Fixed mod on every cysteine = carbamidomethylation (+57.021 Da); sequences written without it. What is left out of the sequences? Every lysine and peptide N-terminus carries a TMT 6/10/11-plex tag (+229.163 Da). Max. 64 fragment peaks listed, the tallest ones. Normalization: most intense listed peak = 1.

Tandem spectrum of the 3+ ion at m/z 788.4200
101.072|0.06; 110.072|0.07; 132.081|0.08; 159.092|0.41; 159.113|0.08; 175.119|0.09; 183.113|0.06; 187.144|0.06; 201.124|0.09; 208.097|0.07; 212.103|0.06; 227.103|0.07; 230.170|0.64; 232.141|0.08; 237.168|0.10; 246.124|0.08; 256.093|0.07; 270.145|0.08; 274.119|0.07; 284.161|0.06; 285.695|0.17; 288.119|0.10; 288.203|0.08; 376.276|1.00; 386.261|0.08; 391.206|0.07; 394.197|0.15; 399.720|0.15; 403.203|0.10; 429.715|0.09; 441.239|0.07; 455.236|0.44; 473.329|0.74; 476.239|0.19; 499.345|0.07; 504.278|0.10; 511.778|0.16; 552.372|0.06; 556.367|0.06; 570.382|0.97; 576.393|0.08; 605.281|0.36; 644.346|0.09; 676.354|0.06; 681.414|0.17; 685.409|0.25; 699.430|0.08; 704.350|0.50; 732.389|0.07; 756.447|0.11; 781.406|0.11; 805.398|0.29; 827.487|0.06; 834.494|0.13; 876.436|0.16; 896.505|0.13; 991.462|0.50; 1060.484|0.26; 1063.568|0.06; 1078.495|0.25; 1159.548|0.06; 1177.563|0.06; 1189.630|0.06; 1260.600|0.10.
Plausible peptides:
  MDEVTADSVTLSWEPPK - fairly confident, 90%
Modified residues: only the fixed ones
Chemical formula: C99[13C]8H169N21[15N]2O34S
Monoisotopic mass: 2362.2132 Da
Precursor error: +10.6 ppm
Intensity explained: 68%
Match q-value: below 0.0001
Protein match: Titin (Ttn, A2ASS6)
Protein positions: 24039-24055
Organism: Mus musculus
Observed mass: 2362.238 Da
Stretches of unproven order: M1-D2, T10-W13
What each peak is:
376.276  y(1)
570.382  y(3)
473.329  y(2)
230.170  intact tag
991.462  b(7)
704.350  b(4)
159.092  Imm-W
605.281  b(3)
805.398  b(5)
1060.484  b(8)-H2O
1078.495  b(8)
476.239  b(2)
681.414  y(4)-H2O
285.695  y(3)++
876.436  b(6)
1260.600  b(10)-H2O
288.119  int. TAD
237.168  y(2)++
201.124  int. VT
699.430  y(4)
246.124  int. SW-CO
227.103  int. EP
274.119  int. SW
1177.563  b(9)
183.113  int. VT-H2O
552.372  y(3)-H2O
676.354  a(4)
1159.548  b(9)-H2O

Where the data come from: Sampled organism(s): Mus musculus. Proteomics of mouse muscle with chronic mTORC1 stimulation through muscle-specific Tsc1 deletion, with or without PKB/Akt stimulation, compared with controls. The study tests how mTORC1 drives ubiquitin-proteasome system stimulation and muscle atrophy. Conditions of this sample: material: skeletal muscle. Proteins were proteolysed with trypsin. The measurements were made on Q Exactive HF.